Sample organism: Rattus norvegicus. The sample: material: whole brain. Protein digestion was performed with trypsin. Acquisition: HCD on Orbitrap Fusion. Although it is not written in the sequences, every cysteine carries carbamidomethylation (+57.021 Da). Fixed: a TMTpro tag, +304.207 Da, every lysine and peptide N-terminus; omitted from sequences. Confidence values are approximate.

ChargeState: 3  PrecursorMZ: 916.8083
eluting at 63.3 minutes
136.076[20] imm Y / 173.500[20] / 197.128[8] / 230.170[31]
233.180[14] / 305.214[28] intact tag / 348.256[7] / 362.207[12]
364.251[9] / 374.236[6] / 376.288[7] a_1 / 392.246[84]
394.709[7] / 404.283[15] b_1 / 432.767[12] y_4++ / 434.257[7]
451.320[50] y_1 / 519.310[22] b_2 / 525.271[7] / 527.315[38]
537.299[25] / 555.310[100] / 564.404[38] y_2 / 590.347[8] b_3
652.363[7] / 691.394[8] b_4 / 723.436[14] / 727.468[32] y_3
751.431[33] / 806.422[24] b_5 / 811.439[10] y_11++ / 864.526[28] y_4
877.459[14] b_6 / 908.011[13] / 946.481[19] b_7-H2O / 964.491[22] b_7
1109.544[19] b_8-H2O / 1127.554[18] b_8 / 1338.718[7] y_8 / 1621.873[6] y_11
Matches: {"VDATDASYPSVNTCVHYLK": "99%"}
Modifications: only the fixed ones
Molecular formula: C109[13C]14H192N26[15N]4O38S
Calculated monoisotopic mass: 2747.4086 Da
Mass error: -2.0 ppm
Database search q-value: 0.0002
Precursor neutral mass: 2747.403 Da
Order not shown by the fragments: P9-V11, N12-V15